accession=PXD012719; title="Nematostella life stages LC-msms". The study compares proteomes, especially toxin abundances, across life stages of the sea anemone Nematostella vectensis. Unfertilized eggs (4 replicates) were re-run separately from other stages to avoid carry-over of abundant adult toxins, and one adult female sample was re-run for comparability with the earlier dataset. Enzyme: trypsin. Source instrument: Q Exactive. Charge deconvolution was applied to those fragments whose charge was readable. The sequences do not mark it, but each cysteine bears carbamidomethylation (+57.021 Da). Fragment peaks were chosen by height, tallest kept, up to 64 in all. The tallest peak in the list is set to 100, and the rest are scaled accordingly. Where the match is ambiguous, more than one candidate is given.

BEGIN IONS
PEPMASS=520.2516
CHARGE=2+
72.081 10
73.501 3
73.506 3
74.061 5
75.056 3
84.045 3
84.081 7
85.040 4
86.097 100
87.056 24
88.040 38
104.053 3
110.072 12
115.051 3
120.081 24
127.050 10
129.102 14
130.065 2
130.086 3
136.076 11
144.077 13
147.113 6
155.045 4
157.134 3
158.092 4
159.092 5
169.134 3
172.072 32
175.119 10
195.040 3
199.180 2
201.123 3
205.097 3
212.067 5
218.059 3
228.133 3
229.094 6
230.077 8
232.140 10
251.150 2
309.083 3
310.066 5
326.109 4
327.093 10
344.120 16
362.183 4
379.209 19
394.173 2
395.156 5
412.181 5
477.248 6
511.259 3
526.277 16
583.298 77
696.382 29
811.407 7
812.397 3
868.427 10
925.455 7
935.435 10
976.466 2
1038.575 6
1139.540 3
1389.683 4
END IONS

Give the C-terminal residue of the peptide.
R = arginine.

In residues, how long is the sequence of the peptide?
Its length is 10 residues.

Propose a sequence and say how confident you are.
NGGDLGFFGR - 99%

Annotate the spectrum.
  175.119 y1
  232.140 y2
  379.209 y3
  526.277 y4
  583.298 y5
  696.382 y6
  811.407 y7
  868.427 y8
  925.455 y9
  172.072 b2
  229.094 b3
  344.120 b4
  158.092 y1-NH3
  362.183 y3-NH3
  155.045 b2-NH3
  212.067 b3-NH3
  326.109 b4-H2O
  327.093 b4-NH3
  87.056 a1
  144.077 a2
  115.051 internal-GG
  205.097 internal-GF
  230.077 internal-GGD
  86.097 imm(L/I)
  88.040 imm(D)
  120.081 imm(F)

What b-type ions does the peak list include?
b2, b3 and b4.